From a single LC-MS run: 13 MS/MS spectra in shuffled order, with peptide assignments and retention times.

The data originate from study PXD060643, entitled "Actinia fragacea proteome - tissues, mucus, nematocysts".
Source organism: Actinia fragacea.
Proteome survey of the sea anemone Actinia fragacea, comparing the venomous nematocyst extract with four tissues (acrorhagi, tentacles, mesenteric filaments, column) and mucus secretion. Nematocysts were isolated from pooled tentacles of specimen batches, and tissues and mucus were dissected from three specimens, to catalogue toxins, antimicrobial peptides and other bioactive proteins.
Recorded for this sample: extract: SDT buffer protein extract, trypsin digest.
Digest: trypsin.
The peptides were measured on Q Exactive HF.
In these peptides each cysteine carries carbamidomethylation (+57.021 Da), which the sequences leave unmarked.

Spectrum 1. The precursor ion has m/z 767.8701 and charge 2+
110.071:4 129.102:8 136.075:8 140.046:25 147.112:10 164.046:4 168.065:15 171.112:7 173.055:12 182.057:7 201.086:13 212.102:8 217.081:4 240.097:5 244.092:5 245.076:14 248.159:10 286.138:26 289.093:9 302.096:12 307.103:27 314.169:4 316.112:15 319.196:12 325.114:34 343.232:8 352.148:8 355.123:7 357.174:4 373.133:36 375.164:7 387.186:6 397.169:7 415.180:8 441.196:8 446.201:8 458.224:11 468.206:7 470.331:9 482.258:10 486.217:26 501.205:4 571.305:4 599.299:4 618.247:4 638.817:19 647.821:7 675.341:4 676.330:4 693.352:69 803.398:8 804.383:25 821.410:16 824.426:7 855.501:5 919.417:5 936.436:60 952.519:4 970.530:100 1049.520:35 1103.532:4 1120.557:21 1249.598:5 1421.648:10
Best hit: IGDEAIDQPNYATK (prob. 99%)
Fragment matches:
mz,ion
129.102,y1-H2O
136.075,Y immonium
147.112,y1
171.112,b2
173.055,internal-GD
201.086,internal-EA
212.102,internal-PN
217.081,internal-DE-CO
244.092,internal-DQ
245.076,internal-DE
248.159,y2
286.138,b3
302.096,internal-GDE
314.169,internal-EAI
316.112,internal-DEA
319.196,y3
357.174,internal-IDQ
373.133,internal-GDEA
375.164,internal-PNY
387.186,a4
397.169,b4-H2O
415.180,b4
446.201,internal-PNYA
458.224,a5
468.206,b5-H2O
482.258,y4
486.217,b5
571.305,a6
599.299,b6
675.341,y6-H2O
676.330,y6-NH3
693.352,y6
803.398,y7-H2O
804.383,y7-NH3
821.410,y7
919.417,y8-NH3
936.436,y8
1049.520,y9
1103.532,y10-NH3
1120.557,y10
1249.598,y11
1421.648,y13
Recorded at 30.5 min

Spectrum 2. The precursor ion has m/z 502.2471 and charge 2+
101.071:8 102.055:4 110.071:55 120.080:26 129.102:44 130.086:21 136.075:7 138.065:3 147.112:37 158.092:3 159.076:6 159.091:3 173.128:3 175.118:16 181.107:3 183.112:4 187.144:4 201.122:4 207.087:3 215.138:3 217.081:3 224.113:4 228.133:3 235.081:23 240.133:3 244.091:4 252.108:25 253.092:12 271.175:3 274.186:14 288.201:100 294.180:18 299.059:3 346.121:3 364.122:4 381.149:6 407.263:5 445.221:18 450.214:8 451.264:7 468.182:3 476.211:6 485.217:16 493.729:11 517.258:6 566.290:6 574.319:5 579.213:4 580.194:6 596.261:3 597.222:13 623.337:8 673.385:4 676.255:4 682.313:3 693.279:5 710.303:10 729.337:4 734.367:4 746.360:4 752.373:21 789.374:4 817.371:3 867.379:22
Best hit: NHESELFK (prob. 99%)
Fragment matches:
mz,ion
102.055,E immonium
110.071,H immonium
120.080,F immonium
129.102,y1-H2O
130.086,y1-NH3
147.112,y1
217.081,internal-ES
224.113,a2
235.081,b2-NH3
252.108,b2
294.180,y2
346.121,internal-ESE
364.122,b3-NH3
381.149,b3
407.263,y3
445.221,y7++
468.182,b4
493.729,prec-NH3++
579.213,b5-H2O
580.194,b5-NH3
597.222,b5
623.337,y5
682.313,a6
693.279,b6-NH3
710.303,b6
734.367,y6-H2O
752.373,y6
Recorded at 14.2 min

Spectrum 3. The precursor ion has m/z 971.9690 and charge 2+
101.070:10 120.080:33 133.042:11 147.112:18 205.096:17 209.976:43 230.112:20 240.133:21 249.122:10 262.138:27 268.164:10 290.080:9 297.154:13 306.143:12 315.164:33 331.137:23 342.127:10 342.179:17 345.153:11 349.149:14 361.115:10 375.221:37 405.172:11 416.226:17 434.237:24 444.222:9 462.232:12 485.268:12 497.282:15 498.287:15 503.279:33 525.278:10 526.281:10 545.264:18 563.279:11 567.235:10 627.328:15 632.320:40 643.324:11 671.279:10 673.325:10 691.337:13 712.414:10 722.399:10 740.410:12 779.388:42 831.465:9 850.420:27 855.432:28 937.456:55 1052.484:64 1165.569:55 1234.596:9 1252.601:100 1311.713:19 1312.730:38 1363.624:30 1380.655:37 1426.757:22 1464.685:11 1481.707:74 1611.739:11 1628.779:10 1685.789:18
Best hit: GSIGFTQSLDSAFEQLDK (prob. 99%)
Fragment matches:
mz,ion
101.070,Q immonium
120.080,F immonium
147.112,y1
205.096,internal-GF
230.112,internal-TQ
240.133,b3-H2O
249.122,internal-FT
262.138,y2
297.154,b4-H2O
306.143,internal-GFT
315.164,b4
375.221,y3
405.172,internal-FEQ
434.237,a5
444.222,b5-H2O
462.232,b5
485.268,y4-H2O
503.279,y4
545.264,b6-H2O
563.279,b6
632.320,y5
673.325,b7-H2O
691.337,b7
779.388,y6
850.420,y7
937.456,y8
1052.484,y9
1165.569,y10
1234.596,y11-H2O
1252.601,y11
1363.624,y12-NH3
1380.655,y12
1464.685,y13-NH3
1481.707,y13
1611.739,y14-NH3
1628.779,y14
1685.789,y15
Recorded at 73.4 min

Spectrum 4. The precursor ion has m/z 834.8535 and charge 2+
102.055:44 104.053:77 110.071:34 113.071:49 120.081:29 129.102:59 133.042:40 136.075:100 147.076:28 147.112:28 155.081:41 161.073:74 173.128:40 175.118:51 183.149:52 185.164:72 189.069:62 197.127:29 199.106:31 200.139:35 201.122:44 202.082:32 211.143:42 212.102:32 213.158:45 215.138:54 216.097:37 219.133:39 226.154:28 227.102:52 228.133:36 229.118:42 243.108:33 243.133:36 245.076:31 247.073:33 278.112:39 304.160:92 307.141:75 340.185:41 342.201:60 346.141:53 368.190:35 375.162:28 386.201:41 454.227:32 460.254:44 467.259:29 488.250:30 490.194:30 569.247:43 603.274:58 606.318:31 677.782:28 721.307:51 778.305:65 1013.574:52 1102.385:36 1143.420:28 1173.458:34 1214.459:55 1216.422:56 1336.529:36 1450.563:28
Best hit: IPEINGCSNDFDCK (prob. 99%)
Fragment matches:
mz,ion
102.055,E immonium
120.081,F immonium
129.102,y1-H2O
133.042,C(cam) immonium
147.112,y1
183.149,a2
211.143,b2
307.141,y2
340.185,b3
606.318,b6-H2O
778.305,y13++
1102.385,y9
1216.422,y10
Recorded at 38.2 min

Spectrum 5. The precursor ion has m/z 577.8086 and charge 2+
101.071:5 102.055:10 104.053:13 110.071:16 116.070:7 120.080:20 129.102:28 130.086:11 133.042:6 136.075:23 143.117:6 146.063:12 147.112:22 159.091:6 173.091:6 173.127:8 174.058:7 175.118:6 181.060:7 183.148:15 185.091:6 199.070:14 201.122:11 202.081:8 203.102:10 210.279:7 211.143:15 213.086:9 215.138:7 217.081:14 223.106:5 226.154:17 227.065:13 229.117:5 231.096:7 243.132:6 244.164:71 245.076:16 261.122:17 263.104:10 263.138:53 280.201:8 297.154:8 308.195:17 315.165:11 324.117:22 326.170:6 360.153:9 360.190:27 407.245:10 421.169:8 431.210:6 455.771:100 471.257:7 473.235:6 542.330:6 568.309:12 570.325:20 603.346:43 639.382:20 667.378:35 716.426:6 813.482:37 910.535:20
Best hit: EDPPLPYVPK (prob. 99%)
Fragment matches:
mz,ion
102.055,a1
129.102,y1-H2O
130.086,y1-NH3
136.075,Y immonium
147.112,y1
183.148,internal-PL-CO
185.091,internal-DP-CO
211.143,internal-PL
213.086,internal-DP
217.081,a2
226.154,y2-H2O
227.065,b2-H2O
244.164,y2
245.076,b2
261.122,internal-PY
263.138,internal-YV
308.195,internal-PPL
324.117,b3-H2O
360.190,internal-PYV
407.245,y7++
421.169,b4-H2O
455.771,y8++
471.257,internal-PLPY
568.309,internal-PPLPY
570.325,internal-PLPYV
603.346,y5
667.378,internal-PPLPYV
716.426,y6
813.482,y7
910.535,y8
Recorded at 43.8 min

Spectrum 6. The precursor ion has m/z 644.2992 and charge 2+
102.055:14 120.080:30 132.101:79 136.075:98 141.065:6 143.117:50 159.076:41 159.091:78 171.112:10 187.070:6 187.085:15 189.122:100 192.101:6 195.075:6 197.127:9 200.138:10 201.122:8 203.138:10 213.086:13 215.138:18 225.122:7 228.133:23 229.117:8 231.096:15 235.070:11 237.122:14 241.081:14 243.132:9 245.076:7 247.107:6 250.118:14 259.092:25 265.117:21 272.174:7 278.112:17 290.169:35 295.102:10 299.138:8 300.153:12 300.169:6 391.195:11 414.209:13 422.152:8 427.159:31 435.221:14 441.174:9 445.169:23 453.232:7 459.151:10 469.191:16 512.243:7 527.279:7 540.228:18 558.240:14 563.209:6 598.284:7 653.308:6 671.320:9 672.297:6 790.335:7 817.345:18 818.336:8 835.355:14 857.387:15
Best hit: EEWLNYYTGL (prob. 99%)
Fragment matches:
mz,ion
102.055,a1
132.101,y1
136.075,Y immonium
141.065,internal-TG-H2O
159.076,internal-TG
159.091,W immonium
171.112,y2-H2O
189.122,y2
200.138,internal-LN-CO
228.133,internal-LN
231.096,a2
237.122,internal-YT-CO
241.081,b2-H2O
247.107,internal-YT-H2O
250.118,internal-NY-CO
259.092,b2
265.117,internal-YT
272.174,internal-WL-CO
278.112,internal-NY
290.169,y3
300.169,internal-WL
391.195,internal-LNY
414.209,internal-WLN
427.159,b3-H2O
435.221,y4-H2O
441.174,internal-NYY
445.169,b3
453.232,y4
598.284,y5-H2O
672.297,b5
817.345,b6-H2O
818.336,b6-NH3
835.355,b6
Recorded at 75.3 min

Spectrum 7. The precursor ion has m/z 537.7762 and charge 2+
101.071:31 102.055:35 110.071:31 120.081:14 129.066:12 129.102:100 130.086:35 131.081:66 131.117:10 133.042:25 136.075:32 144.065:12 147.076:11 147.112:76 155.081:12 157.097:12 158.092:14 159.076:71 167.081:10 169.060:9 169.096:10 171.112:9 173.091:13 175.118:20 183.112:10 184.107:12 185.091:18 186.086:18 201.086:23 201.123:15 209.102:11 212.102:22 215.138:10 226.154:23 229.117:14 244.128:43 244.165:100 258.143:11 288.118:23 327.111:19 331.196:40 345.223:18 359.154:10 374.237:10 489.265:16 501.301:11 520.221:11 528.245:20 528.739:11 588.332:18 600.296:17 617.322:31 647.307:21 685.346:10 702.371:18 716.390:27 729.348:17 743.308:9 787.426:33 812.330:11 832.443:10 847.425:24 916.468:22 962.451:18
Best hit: SAEAVQDNLK (prob. 99%)
Fragment matches:
mz,ion
101.071,Q immonium
102.055,E immonium
129.102,y1-H2O
130.086,y1-NH3
131.081,a2
147.112,y1
159.076,b2
288.118,b3
359.154,b4
374.237,y3
489.265,y4
600.296,y5-NH3
617.322,y5
716.390,y6
787.426,y7
916.468,y8
Recorded at 16.1 min

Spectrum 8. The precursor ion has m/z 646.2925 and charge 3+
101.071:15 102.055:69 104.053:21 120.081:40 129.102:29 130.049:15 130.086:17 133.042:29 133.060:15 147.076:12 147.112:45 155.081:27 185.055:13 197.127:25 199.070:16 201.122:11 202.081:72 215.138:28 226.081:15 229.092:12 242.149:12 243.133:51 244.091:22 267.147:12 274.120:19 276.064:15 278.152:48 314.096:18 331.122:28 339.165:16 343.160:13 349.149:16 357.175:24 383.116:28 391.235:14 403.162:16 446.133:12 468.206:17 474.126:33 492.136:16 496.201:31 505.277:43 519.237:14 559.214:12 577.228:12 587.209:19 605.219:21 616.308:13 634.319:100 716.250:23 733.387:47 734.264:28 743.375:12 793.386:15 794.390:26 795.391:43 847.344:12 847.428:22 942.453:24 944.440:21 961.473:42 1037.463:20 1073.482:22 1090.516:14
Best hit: ESDCIELENNVENLMK (prob. 99%)
Fragment matches:
mz,ion
102.055,a1
104.053,M immonium
129.102,y1-H2O
130.086,y1-NH3
133.042,C(cam) immonium
147.112,y1
199.070,b2-H2O
215.138,internal-IE-CO
226.081,internal-EN-H2O
229.092,internal-NN
243.133,internal-IE
244.091,internal-EN
274.120,internal-CI
276.064,internal-DC
278.152,y2
314.096,b3-H2O
339.165,internal-LEN-H2O
343.160,internal-NVE
357.175,internal-LEN
391.235,y3
403.162,internal-CIE
474.126,b4-H2O
492.136,b4
505.277,y4
577.228,a5
587.209,b5-H2O
605.219,b5
616.308,y5-H2O
634.319,y5
716.250,b6-H2O
733.387,y6
734.264,b6
847.344,b7
847.428,y7
944.440,y8-NH3
961.473,y8
1073.482,y9-NH3
1090.516,y9
Recorded at 63.7 min

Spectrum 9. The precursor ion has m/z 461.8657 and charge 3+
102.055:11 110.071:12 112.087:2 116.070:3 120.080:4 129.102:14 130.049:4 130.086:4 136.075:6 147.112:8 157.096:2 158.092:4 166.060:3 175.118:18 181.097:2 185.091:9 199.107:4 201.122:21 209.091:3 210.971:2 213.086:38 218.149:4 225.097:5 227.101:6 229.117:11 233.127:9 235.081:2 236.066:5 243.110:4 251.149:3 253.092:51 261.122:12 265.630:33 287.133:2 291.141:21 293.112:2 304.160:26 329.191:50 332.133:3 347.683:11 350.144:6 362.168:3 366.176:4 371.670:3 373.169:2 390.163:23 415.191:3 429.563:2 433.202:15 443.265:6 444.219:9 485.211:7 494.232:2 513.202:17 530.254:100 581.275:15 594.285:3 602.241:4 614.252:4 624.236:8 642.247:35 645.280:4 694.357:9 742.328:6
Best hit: DHPYEPDPEER (prob. 99%)
Fragment matches:
mz,ion
102.055,E immonium
110.071,H immonium
112.087,R-NH3 immonium
136.075,Y immonium
158.092,y1-NH3
175.118,y1
185.091,internal-PD-CO
199.107,internal-EP-CO
209.091,internal-EP-H2O
213.086,internal-PD
225.097,a2
227.101,internal-EP
233.127,internal-PY-CO
235.081,b2-H2O
253.092,b2
261.122,internal-PY
265.630,y4++
287.133,y2-NH3
293.112,internal-YE
304.160,y2
332.133,b3-H2O
350.144,b3
371.670,y6++
390.163,internal-PYE
415.191,y3-H2O
433.202,y3
485.211,a4
513.202,b4
530.254,y4
602.241,internal-PYEPD
614.252,a5
624.236,b5-H2O
642.247,b5
645.280,y5
742.328,y6
Recorded at 17.5 min

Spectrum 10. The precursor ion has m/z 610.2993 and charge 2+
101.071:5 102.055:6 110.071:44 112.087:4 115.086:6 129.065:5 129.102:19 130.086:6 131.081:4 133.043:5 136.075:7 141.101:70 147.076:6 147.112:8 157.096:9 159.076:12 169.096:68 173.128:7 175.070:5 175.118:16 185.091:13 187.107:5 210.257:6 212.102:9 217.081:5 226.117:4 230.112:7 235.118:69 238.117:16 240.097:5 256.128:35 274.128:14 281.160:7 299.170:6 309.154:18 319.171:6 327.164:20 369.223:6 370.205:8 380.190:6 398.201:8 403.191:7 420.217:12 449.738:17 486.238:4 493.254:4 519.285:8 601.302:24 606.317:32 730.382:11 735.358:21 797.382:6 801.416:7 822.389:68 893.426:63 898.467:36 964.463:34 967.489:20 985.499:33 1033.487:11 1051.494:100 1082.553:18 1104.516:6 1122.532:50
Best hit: PASAASESVTGSR (prob. 99%)
Fragment matches:
mz,ion
102.055,E immonium
112.087,R-NH3 immonium
131.081,internal-AS-CO
141.101,a2
159.076,internal-AS
169.096,b2
175.118,y1
187.107,internal-SV
212.102,internal-ASA-H2O
217.081,internal-SE
230.112,internal-ASA
238.117,b3-H2O
256.128,b3
299.170,a4
309.154,b4-H2O
319.171,y3
327.164,b4
370.205,a5
380.190,b5-H2O
398.201,b5
403.191,y4-NH3
420.217,y4
519.285,y5
606.317,y6
735.358,y7
822.389,y8
893.426,y9
964.463,y10
1033.487,y11-H2O
1051.494,y11
1104.516,y12-H2O
1122.532,y12
Recorded at 12.5 min

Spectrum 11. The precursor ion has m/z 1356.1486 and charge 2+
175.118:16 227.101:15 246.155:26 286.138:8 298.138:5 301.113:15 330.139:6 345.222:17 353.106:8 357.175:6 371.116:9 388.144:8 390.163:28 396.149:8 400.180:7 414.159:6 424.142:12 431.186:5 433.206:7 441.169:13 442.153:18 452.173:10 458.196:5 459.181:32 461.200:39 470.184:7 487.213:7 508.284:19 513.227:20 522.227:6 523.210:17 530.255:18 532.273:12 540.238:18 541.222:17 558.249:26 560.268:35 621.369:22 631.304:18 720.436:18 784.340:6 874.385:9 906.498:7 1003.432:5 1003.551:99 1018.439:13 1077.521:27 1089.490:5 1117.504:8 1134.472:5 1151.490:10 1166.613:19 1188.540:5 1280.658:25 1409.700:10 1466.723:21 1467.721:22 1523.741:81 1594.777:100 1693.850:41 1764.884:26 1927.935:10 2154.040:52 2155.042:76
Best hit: ASN(deam)GQVPEYAVAGGENYPGEVLYVAR (prob. 85%); else ASNGQ(deam)VPEYAVAGGENYPGEVLYVAR (prob. 10%)
Same sequence; the site is what is uncertain.
Fragment matches (best match):
mz,ion
175.118,y1
227.101,internal-PE
246.155,y2
286.138,internal-GEV
301.113,internal-N(deam)GQ
345.222,y3
388.144,internal-SN(deam)GQ
390.163,internal-PEY
400.180,internal-N(deam)GQV
431.186,a5
441.169,b5-H2O
442.153,b5-NH3
459.181,b5
461.200,internal-PEYA
508.284,y4
530.255,a6
540.238,b6-H2O
541.222,b6-NH3
558.249,b6
560.268,internal-PEYAV
621.369,y5
631.304,internal-PEYAVA
720.436,y6
784.340,b8
906.498,y8
1003.551,y9
1018.439,b10
1077.521,y20++
1117.504,b11
1166.613,y10
1188.540,b12
1280.658,y11
1409.700,y12
1466.723,y13
1467.721,y13 iso1
1523.741,y14
1594.777,y15
1693.850,y16
1764.884,y17
1927.935,y18
2154.040,y20
2155.042,y20 iso1
Recorded at 62.1 min

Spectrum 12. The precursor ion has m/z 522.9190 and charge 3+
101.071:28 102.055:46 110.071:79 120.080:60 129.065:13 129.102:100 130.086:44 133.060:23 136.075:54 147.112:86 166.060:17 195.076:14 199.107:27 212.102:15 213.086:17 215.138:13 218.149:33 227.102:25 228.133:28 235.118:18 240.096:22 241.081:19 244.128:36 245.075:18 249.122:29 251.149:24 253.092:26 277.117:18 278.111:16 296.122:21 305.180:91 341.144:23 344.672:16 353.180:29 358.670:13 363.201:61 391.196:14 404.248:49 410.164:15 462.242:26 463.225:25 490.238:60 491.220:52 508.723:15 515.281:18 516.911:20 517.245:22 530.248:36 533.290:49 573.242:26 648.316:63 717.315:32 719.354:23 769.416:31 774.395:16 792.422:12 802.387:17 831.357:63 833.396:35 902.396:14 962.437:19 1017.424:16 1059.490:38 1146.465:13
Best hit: QEIHPENADEVSAK (prob. 99%)
Fragment matches:
mz,ion
101.071,a1
102.055,E immonium
110.071,H immonium
129.102,y1-H2O
130.086,y1-NH3
147.112,y1
199.107,internal-PE-CO
218.149,y2
227.102,internal-PE
235.118,internal-HP
240.096,b2-H2O
241.081,b2-NH3
245.075,internal-DE
251.149,internal-IH
305.180,y3
341.144,internal-PEN
353.180,b3-H2O
358.670,b6-H2O++
404.248,y4
490.238,b4-H2O
491.220,b4-NH3
508.723,b9-H2O++
515.281,y5-H2O
516.911,prec-H2O+++
517.245,prec-NH3+++
530.248,y10++
533.290,y5
573.242,b10-H2O++
648.316,y6
717.315,b6-NH3
719.354,y7
831.357,b7-NH3
833.396,y8
902.396,b8-NH3
962.437,y9
1017.424,b9-NH3
1059.490,y10
1146.465,b10-NH3
Recorded at 15.6 min

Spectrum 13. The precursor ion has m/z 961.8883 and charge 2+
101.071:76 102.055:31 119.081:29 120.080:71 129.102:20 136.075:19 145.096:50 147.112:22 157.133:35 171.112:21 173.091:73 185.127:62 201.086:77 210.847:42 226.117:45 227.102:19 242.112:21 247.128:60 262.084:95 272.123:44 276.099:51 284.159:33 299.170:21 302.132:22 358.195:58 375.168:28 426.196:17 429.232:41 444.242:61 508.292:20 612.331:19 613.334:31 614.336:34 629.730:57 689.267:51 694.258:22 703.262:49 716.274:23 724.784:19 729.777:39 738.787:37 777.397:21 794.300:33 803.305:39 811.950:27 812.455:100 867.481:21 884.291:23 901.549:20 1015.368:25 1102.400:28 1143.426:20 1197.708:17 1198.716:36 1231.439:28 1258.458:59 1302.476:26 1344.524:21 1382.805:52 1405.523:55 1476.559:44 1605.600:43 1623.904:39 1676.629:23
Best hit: TCISEGDHNEDFAEALD (prob. 99%)
Fragment matches:
mz,ion
102.055,E immonium
120.080,F immonium
247.128,y2
262.084,b2
272.123,internal-AEA
375.168,b3
629.730,b11++
694.258,b12-H2O++
703.262,b12++
729.777,b13-H2O++
738.787,b13++
794.300,b14-H2O++
803.305,b14++
1143.426,b10
1258.458,b11
1405.523,b12
1476.559,b13
1605.600,b14
1676.629,b15
Recorded at 46.2 min